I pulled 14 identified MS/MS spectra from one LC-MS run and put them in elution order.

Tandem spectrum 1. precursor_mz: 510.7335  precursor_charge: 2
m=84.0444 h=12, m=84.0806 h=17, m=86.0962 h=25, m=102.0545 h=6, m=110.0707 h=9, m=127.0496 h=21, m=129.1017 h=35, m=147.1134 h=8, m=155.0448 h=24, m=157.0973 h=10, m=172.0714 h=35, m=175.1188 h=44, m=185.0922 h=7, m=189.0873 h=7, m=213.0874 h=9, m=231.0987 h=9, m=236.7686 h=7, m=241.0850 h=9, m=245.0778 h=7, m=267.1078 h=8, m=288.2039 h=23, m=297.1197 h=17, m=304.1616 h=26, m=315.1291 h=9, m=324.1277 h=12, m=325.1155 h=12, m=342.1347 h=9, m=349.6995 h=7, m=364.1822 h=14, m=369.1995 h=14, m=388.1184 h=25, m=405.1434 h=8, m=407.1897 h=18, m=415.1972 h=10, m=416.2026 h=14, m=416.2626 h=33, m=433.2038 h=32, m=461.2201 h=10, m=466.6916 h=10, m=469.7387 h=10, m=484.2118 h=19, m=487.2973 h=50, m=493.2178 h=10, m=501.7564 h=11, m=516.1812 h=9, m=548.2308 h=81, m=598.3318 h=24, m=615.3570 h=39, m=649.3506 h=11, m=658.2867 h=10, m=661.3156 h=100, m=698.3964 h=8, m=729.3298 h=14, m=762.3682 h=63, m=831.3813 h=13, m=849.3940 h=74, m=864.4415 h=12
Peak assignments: 175.1188 y_1, 304.1616 y_2, 433.2038 y_3, 548.2308 y_4, 661.3156 y_5, 762.3682 y_6, 849.3940 y_7, 172.0714 b_2, 415.1972 y_3-H2O, 831.3813 y_7-H2O, 155.0448 b_2-NH3, 189.0873 int(ST), 245.0778 int(DE), 84.0444 imm E-H2O, 86.0962 imm L/I, 102.0545 imm E
Best hit: GNSTLDEER 99%
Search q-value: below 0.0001
Protein match: Microtubule-binding protein (TGME49_249990, A0A125YQ73)
Neutral mass: 1019.452 Da

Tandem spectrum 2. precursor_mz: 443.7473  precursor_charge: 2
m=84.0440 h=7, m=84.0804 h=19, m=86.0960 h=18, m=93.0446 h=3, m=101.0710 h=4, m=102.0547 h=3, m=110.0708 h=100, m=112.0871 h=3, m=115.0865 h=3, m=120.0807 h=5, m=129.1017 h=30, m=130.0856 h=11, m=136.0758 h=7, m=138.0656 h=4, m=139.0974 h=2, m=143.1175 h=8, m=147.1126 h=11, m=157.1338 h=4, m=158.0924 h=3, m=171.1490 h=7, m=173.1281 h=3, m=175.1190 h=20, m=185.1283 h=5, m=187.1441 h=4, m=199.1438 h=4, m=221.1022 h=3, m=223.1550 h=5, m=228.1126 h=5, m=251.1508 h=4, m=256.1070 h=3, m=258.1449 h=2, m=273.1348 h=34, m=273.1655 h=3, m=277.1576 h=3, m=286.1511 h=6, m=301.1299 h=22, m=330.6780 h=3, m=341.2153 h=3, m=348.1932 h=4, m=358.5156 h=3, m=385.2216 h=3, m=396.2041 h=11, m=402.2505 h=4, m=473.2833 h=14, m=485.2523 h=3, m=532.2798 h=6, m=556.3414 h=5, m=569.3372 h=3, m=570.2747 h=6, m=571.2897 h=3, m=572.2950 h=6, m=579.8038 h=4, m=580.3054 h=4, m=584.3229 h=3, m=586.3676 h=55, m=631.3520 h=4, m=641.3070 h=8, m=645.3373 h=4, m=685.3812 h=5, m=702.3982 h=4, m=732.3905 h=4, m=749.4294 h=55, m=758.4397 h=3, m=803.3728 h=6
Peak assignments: 175.1190 y_1, 402.2505 y_3, 473.2833 y_4, 586.3676 y_5, 749.4294 y_6, 301.1299 b_2, 485.2523 b_4, 584.3229 b_5, 158.0924 y_1-NH3, 286.1511 y_2-NH3, 385.2216 y_3-NH3, 569.3372 y_5-NH3, 396.2041 b_3-H2O, 273.1348 a_2, 157.1338 int(LA-CO), 185.1283 int(LA), 348.1932 int(YLA), 84.0440 imm Q-NH3, 86.0960 imm L/I, 101.0710 imm Q, 110.0708 imm H, 112.0871 imm R-NH3, 136.0758 imm Y
Best hit: HYLAVQR 99%
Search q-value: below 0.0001
Protein match: Uncharacterized protein (TGME49_234250, S8ETW5)
Neutral mass: 885.480 Da

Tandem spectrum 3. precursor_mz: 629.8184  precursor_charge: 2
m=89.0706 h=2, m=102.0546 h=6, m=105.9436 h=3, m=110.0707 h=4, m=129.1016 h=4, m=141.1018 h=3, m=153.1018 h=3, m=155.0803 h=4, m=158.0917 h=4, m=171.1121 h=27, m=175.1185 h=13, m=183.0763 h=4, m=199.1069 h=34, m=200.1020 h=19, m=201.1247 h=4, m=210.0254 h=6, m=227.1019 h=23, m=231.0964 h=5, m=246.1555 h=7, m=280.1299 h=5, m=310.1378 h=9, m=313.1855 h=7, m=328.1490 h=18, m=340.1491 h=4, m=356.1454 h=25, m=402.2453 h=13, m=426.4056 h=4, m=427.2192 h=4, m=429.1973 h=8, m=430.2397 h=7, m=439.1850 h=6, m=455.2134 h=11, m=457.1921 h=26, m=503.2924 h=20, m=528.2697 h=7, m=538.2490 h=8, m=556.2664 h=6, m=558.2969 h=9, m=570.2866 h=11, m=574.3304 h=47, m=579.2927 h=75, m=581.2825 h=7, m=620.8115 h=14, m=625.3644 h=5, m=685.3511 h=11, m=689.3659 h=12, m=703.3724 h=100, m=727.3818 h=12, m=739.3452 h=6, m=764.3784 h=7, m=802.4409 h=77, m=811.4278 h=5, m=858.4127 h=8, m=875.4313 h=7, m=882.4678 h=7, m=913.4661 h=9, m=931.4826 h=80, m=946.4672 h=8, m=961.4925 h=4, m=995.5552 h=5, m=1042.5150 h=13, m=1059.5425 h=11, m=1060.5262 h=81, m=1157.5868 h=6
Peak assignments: 175.1185 y_1, 246.1555 y_2, 402.2453 y_4, 503.2924 y_5, 574.3304 y_6, 703.3724 y_7, 802.4409 y_8, 931.4826 y_9, 1060.5262 y_10, 1157.5868 y_11, 579.2927 y_11^2+, 199.1069 b_2, 328.1490 b_3, 457.1921 b_4, 556.2664 b_5, 158.0917 y_1-NH3, 913.4661 y_9-H2O, 1042.5150 y_10-H2O, 570.2866 y_11-H2O^2+, 310.1378 b_3-H2O, 439.1850 b_4-H2O, 538.2490 b_5-H2O, 171.1121 a_2, 429.1973 a_4, 528.2697 a_5, 620.8115 precursor-H2O^2+, 227.1019 int(PE), 356.1454 int(PEE), 455.2134 int(PEEV), 102.0546 imm E
Best hit: TPEEVEATGVAR 99%
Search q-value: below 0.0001
Protein match: WD domain, G-beta repeat-containing protein (TGME49_239590, A0A125YMP2)
Neutral mass: 1257.622 Da

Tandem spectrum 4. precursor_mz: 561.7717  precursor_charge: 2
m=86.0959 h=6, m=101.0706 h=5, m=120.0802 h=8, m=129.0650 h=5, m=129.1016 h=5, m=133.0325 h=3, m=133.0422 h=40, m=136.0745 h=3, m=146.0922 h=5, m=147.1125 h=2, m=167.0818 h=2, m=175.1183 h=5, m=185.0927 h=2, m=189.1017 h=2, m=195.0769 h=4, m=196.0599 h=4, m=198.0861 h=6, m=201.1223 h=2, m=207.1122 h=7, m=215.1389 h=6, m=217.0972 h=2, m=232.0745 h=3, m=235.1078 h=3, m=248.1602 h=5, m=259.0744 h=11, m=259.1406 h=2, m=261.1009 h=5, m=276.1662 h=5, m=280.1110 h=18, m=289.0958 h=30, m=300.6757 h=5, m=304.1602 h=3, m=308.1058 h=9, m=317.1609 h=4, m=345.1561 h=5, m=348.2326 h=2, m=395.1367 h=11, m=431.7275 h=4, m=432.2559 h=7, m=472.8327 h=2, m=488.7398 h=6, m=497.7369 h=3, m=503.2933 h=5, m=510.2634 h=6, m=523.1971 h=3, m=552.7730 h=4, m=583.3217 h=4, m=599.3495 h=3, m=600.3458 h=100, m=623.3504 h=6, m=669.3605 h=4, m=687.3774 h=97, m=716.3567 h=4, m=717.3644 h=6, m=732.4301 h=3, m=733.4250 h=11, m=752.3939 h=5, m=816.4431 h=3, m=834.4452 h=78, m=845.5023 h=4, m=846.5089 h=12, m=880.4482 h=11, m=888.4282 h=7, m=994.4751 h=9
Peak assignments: 175.1183 y_1, 276.1662 y_2, 432.2559 y_4, 503.2933 y_5, 600.3458 y_6, 300.6757 y_6^2+, 687.3774 y_7, 834.4452 y_8, 994.4751 y_9, 497.7369 y_9^2+, 129.0650 b_2, 289.0958 b_3, 523.1971 b_5, 259.1406 y_2-NH3, 583.3217 y_6-NH3, 669.3605 y_7-H2O, 488.7398 y_9-H2O^2+, 101.0706 a_2, 261.1009 a_3, 167.0818 int(SP-H2O), 185.0927 int(SP), 201.1223 int(VT), 207.1122 int(FS-CO), 217.0972 int(FS-H2O), 232.0745 int(AC[+57.0215]), 235.1078 int(FS), 280.1110 int(C[+57.0215]F-CO), 308.1058 int(C[+57.0215]F), 395.1367 int(C[+57.0215]FS), 120.0802 imm F, 133.0422 imm C(cam)
Best hit: GAC[+57.0215]FSPAGVTR 99%
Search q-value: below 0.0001
Protein match: Microtubule associated protein SPM2 (SPM2, S8GR18)
Neutral mass: 1121.529 Da

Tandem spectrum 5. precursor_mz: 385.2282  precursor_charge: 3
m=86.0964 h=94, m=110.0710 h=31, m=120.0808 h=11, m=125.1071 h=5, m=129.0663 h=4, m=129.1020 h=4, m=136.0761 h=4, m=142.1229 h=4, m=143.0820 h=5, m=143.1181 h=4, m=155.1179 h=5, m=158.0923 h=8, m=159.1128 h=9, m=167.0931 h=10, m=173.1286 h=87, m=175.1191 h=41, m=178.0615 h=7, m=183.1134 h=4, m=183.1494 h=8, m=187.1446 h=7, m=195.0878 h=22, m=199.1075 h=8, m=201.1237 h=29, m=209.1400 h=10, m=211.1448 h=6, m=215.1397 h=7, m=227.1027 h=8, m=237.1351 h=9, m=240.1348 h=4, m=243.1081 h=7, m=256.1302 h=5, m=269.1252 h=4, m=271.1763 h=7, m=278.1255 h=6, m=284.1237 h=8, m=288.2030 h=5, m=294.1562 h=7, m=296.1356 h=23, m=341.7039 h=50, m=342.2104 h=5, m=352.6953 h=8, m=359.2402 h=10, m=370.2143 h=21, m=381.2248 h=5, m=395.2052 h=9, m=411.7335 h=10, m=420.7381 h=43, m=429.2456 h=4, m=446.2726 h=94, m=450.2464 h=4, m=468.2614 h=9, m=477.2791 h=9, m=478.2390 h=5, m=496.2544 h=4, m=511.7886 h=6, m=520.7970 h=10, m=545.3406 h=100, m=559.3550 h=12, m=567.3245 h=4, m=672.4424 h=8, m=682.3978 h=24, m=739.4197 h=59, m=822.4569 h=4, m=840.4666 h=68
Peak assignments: 175.1191 y_1, 288.2030 y_2, 359.2402 y_3, 446.2726 y_4, 545.3406 y_5, 682.3978 y_6, 341.7039 y_6^2+, 739.4197 y_7, 370.2143 y_7^2+, 840.4666 y_8, 420.7381 y_8^2+, 477.2791 y_9^2+, 520.7970 y_10^2+, 201.1237 b_2, 158.0923 y_1-NH3, 271.1763 y_2-NH3, 342.2104 y_3-NH3, 429.2456 y_4-NH3, 822.4569 y_8-H2O, 411.7335 y_8-H2O^2+, 511.7886 y_10-H2O^2+, 183.1134 b_2-H2O, 173.1286 a_2, 167.0931 int(GH-CO), 187.1446 int(LT-CO), 195.0878 int(GH), 209.1400 int(HV-CO), 215.1397 int(LT), 237.1351 int(HV), 278.1255 int(TGH-H2O), 294.1562 int(GHV), 296.1356 int(TGH), 395.2052 int(TGHV), 86.0964 imm L/I, 110.0710 imm H
Best hit: LSLTGHVSAIR 99%
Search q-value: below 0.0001
Protein match: WD domain, G-beta repeat-containing protein (TGME49_218420, S8G8T4)
Neutral mass: 1152.663 Da

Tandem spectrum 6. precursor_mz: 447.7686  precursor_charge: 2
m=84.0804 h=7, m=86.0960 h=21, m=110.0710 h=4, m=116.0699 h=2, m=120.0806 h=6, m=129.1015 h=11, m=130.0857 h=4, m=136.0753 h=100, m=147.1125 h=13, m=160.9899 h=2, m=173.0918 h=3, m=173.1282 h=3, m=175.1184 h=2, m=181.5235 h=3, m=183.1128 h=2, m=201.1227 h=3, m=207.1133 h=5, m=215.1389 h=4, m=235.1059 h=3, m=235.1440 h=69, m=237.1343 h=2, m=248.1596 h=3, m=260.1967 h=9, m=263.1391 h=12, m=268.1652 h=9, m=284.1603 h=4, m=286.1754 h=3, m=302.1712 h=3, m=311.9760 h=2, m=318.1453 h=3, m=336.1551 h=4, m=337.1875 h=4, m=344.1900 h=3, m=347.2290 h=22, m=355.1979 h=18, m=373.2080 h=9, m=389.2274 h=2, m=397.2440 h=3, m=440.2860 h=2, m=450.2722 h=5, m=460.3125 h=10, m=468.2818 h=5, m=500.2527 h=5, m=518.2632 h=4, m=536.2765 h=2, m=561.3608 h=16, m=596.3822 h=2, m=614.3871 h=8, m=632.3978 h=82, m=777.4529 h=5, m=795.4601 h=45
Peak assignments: 147.1125 y_1, 260.1967 y_2, 347.2290 y_3, 460.3125 y_4, 561.3608 y_5, 632.3978 y_6, 795.4601 y_7, 263.1391 b_2, 129.1015 y_1-H2O, 130.0857 y_1-NH3, 614.3871 y_6-H2O, 777.4529 y_7-H2O, 389.2274 y_7-H2O^2+, 235.1440 a_2, 173.0918 int(AT), 173.1282 int(LS-CO), 183.1128 int(LS-H2O), 201.1227 int(LS), 207.1133 int(YA-CO), 215.1389 int(TL), 235.1059 int(YA), 268.1652 int(ATL-H2O), 284.1603 int(TLS-H2O), 286.1754 int(ATL), 302.1712 int(TLS), 318.1453 int(YAT-H2O), 336.1551 int(YAT), 373.2080 int(ATLS), 84.0804 imm K-NH3, 86.0960 imm L/I, 136.0753 imm Y
Best hit: VYATLSIK 99%
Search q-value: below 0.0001
Protein match: Eukaryotic initiation factor-3 subunit 10, putative (TGME49_201680, S8GP08)
Neutral mass: 893.523 Da

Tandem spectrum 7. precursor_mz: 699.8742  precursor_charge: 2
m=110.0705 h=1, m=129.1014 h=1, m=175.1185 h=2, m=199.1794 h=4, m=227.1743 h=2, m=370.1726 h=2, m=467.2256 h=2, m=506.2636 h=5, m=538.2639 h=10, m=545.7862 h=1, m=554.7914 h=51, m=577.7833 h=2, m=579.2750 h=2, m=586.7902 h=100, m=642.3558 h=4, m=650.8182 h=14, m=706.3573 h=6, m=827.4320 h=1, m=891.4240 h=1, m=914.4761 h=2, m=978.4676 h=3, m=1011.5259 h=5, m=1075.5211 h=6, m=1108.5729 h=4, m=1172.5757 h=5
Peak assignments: 175.1185 y_1, 706.3573 y_6, 891.4240 y_8, 978.4676 y_9, 1075.5211 y_10, 538.2639 y_10^2+, 1172.5757 y_11, 586.7902 y_11^2+, 227.1743 b_2, 642.3558 y_6-CH4SO, 827.4320 y_8-CH4SO, 1011.5259 y_10-CH4SO, 506.2636 y_10-CH4SO^2+, 1108.5729 y_11-CH4SO, 554.7914 y_11-CH4SO^2+, 577.7833 y_11-H2O^2+, 199.1794 a_2, 370.1726 int(PSGQ), 467.2256 int(PPSGQ)
Best hit: LIPPSGQPSLSM[+15.9949]R 99%
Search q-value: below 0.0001
Protein match: Rhoptry kinase family protein ROP26 (Incomplete catalytic triad) (ROP26, A0A125YSW0)
Neutral mass: 1397.734 Da

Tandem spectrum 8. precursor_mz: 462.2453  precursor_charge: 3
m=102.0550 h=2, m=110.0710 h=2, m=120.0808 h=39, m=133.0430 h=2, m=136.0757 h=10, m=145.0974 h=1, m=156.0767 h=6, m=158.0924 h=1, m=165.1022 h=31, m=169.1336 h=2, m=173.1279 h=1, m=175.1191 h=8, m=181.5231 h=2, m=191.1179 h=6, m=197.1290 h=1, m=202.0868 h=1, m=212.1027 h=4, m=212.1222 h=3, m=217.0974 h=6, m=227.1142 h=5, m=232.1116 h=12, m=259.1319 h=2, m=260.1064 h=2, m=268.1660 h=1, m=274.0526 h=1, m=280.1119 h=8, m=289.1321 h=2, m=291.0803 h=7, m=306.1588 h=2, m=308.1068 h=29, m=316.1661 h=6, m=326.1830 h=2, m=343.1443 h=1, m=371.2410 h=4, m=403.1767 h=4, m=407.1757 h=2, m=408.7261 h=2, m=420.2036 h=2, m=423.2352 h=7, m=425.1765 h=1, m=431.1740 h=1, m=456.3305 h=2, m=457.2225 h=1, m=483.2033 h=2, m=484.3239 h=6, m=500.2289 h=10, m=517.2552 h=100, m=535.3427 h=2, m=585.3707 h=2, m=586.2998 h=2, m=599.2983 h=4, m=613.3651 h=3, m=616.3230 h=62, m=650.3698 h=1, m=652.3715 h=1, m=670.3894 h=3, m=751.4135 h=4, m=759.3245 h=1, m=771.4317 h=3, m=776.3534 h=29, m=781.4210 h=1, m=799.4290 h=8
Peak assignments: 156.0767 y_1, 227.1142 y_2, 326.1830 y_3, 423.2352 y_4, 212.1222 y_4^2+, 586.2998 y_5, 371.2410 b_3, 484.3239 b_4, 613.3651 b_5, 670.3894 b_6, 799.4290 b_7, 781.4210 b_7-H2O, 456.3305 a_4, 585.3707 a_5, 771.4317 a_7, 102.0550 imm E, 110.0710 imm H, 136.0757 imm Y
Best hit: RTLLEGEYPVAH 90%
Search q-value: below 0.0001
Protein match: FAD Malate-dehydrogenase (MDH-FAD) (TGME49_288500, S8GHC9)
Neutral mass: 1383.714 Da
Apparently also in the isolation window: FC[+57.0215]VPNMR (2+), giving 175.1191 y_1, 306.1588 y_2, 308.1068 b_2, 407.1757 b_3, 420.2036 y_3, 517.2552 y_4, 616.3230 y_5, 776.3534 y_6

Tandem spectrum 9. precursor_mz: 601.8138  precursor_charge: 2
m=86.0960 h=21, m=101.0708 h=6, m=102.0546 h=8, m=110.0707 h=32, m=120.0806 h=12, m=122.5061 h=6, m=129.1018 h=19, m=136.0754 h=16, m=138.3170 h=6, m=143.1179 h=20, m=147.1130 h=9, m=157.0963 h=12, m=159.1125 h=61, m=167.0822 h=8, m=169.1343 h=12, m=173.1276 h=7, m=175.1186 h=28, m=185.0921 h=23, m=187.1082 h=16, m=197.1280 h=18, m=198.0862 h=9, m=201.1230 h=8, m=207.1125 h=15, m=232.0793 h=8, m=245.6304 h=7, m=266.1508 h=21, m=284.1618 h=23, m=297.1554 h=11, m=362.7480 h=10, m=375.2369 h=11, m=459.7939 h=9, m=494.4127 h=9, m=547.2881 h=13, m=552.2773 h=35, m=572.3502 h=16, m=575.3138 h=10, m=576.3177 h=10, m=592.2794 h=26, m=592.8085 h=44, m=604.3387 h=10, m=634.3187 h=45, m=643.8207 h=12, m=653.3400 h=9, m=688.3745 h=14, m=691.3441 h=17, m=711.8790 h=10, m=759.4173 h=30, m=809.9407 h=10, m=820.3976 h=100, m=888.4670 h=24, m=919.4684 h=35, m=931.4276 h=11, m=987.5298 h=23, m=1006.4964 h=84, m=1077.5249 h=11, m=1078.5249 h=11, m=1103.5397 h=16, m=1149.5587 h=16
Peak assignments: 175.1186 y_1, 547.2881 y_5, 634.3187 y_6, 820.3976 y_7, 919.4684 y_8, 1006.4964 y_9, 1103.5397 y_10, 552.2773 y_10^2+, 197.1280 b_2, 284.1618 b_3, 266.1508 b_3-H2O, 169.1343 a_2, 592.8085 precursor-H2O^2+, 157.0963 int(PS-CO), 159.1125 int(SV-CO), 167.0822 int(PS-H2O), 185.0921 int(PS), 187.1082 int(SV), 102.0546 imm E
Best hit: VPSVWSAETAR 99%
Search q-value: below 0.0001
Protein match: SWI2/SNF2 SRCAP/Ino80 (TGME49_280800, S8GMT5)
Neutral mass: 1201.613 Da

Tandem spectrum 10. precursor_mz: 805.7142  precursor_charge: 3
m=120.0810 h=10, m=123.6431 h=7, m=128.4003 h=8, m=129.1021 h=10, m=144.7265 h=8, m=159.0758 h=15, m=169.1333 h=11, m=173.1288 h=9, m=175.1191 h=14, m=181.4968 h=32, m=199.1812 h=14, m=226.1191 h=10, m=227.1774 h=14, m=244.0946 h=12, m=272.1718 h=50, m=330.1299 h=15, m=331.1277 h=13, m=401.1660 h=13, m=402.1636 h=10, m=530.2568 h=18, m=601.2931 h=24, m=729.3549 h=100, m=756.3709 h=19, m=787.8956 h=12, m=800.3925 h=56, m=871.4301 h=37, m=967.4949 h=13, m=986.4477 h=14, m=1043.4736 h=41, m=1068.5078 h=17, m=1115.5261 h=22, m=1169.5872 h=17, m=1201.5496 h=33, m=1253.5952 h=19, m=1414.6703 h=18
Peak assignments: 175.1191 y_1, 272.1718 y_2, 530.2568 y_4, 601.2931 y_5, 729.3549 y_7, 800.3925 y_8, 871.4301 y_9, 986.4477 y_10, 1043.4736 y_11, 1201.5496 y_13, 227.1774 b_2, 1115.5261 b_12, 199.1812 a_2, 159.0758 int(TG), 244.0946 int(GGE), 330.1299 int(AEE), 331.1277 int(SAGD), 401.1660 int(AAEE)
Best hit: LLAEETGGEGTGVSAGDAAGAAEEPR 90%
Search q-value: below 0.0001
Protein match: HECT-type E3 ubiquitin transferase (TGME49_295710, S8GV37)
Neutral mass: 2414.121 Da

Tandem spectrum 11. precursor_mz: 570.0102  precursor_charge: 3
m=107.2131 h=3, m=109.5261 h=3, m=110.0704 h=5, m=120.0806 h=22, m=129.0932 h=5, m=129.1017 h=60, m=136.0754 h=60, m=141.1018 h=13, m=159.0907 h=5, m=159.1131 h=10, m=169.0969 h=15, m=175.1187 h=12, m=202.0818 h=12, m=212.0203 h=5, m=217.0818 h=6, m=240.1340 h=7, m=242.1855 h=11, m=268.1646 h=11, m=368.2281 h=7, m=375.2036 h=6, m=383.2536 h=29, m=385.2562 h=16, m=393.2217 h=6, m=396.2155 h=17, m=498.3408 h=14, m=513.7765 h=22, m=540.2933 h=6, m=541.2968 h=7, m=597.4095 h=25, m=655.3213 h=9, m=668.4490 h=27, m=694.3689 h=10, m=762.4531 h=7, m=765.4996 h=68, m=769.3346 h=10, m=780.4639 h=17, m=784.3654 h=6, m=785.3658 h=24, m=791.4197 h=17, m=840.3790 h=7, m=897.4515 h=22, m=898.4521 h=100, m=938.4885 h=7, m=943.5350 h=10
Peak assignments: 175.1187 y_1, 385.2562 y_3, 498.3408 y_4, 597.4095 y_5, 668.4490 y_6, 765.4996 y_7, 383.2536 y_7^2+, 780.4639 b_8, 943.5350 b_9, 368.2281 y_3-NH3, 240.1340 b_2-H2O, 762.4531 b_8-H2O, 268.1646 int(PAV), 136.0754 imm Y
Best hit: EKVLAPAAYPAVLPLR 90%
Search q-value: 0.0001
Protein match: RNA recognition motif-containing protein (TGME49_304760, S8GDK9)
Neutral mass: 1707.009 Da

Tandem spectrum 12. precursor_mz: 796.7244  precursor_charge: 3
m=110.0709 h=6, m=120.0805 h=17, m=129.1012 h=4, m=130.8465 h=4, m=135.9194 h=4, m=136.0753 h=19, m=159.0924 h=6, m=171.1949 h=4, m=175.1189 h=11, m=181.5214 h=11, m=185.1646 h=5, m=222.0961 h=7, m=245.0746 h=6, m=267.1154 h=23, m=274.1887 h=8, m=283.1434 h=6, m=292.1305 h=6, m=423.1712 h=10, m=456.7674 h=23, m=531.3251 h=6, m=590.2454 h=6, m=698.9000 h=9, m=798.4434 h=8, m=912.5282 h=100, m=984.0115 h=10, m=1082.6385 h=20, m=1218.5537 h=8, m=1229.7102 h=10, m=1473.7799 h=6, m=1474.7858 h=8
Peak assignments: 175.1189 y_1, 274.1887 y_2, 531.3251 y_4, 912.5282 y_8, 456.7674 y_8^2+, 1082.6385 y_10, 1229.7102 y_11, 1473.7799 y_13, 423.1712 b_3, 798.4434 y_7-NH3, 267.1154 a_2, 283.1434 int(PAN), 292.1305 int(YQ), 120.0805 imm F, 136.0753 imm Y, 1474.7858 y_13 isotope
Best hit: MYQESYLDEFGIPANVKEVR 90%
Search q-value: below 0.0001
Neutral mass: 2387.151 Da

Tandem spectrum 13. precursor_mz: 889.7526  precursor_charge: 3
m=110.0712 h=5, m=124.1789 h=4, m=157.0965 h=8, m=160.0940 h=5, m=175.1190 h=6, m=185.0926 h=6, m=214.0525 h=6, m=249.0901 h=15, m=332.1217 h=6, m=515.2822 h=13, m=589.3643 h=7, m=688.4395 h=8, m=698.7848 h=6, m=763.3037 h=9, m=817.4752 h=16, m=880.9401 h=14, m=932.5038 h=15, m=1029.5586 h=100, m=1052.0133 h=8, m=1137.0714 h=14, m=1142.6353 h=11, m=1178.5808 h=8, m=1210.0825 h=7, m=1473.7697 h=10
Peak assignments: 175.1190 y_1, 589.3643 y_5, 688.4395 y_6, 817.4752 y_7, 932.5038 y_8, 1029.5586 y_9, 515.2822 y_9^2+, 1142.6353 y_10, 1210.0825 y_21^2+, 249.0901 b_2, 698.7848 b_12^2+, 763.3037 b_13^2+, 185.0926 b_2-CH4SO, 110.0712 imm H
Best hit: TM[+15.9949]M[+15.9949]GLC[+57.0215]IFHADSEIPDEVVTTIR 90%
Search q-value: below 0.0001
Protein match: D-3-phosphoglycerate dehydrogenase (TGME49_239820, A0A125YMY9)
Neutral mass: 2666.236 Da

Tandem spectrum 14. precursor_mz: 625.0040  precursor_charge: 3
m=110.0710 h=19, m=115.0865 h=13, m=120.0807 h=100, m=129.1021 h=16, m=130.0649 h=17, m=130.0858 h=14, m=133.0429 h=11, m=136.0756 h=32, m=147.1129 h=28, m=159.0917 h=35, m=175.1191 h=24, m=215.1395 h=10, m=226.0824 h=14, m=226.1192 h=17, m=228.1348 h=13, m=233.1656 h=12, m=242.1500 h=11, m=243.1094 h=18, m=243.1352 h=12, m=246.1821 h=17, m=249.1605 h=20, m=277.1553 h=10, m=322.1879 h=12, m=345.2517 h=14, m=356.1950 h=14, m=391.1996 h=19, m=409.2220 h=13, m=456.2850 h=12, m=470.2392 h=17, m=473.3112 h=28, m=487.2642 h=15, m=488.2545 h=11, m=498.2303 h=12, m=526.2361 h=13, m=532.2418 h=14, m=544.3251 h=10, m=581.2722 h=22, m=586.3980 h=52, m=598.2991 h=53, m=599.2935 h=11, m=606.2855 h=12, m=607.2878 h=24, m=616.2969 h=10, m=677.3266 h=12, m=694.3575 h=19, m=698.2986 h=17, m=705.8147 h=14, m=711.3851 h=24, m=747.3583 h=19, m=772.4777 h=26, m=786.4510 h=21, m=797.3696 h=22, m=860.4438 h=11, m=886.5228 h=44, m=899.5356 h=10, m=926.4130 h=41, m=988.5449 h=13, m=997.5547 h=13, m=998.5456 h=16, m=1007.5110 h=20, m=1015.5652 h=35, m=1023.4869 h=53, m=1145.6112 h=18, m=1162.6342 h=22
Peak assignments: 147.1129 y_1, 246.1821 y_2, 345.2517 y_3, 473.3112 y_4, 586.3980 y_5, 772.4777 y_6, 886.5228 y_7, 1015.5652 y_8, 1162.6342 y_9, 228.1348 b_2, 356.1950 b_3, 470.2392 b_4, 598.2991 b_5, 711.3851 b_6, 129.1021 y_1-H2O, 130.0858 y_1-NH3, 456.2850 y_4-NH3, 997.5547 y_8-H2O, 998.5456 y_8-NH3, 1145.6112 y_9-NH3, 581.2722 b_5-NH3, 694.3575 b_6-NH3, 242.1500 int(QL), 243.1094 int(NQ), 120.0807 imm F, 159.0917 imm W
Best hit: LNQNQLFENWLQVVK 99%
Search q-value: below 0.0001
Protein match: Dynein heavy chain, cytoplasmic (TGME49_294550, S8FCG7)
Neutral mass: 1871.990 Da

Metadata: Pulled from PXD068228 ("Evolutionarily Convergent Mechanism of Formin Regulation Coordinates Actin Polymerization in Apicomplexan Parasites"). The material is from Toxoplasma gondii ME49. The study asks how formin 1 (FRM1) in Toxoplasma gondii is positioned at the parasite apex and regulated during the switch from intracellular replication to motility. Proteins bound to beads, likely co-purifying with FRM1, were identified by mass spectrometry; this revealed a complex with a protein methyltransferase. Sample details: strain: ME49; extract: in-gel tryptic digest. Peptides were generated by digestion with trypsin. The instrument was Orbitrap Eclipse.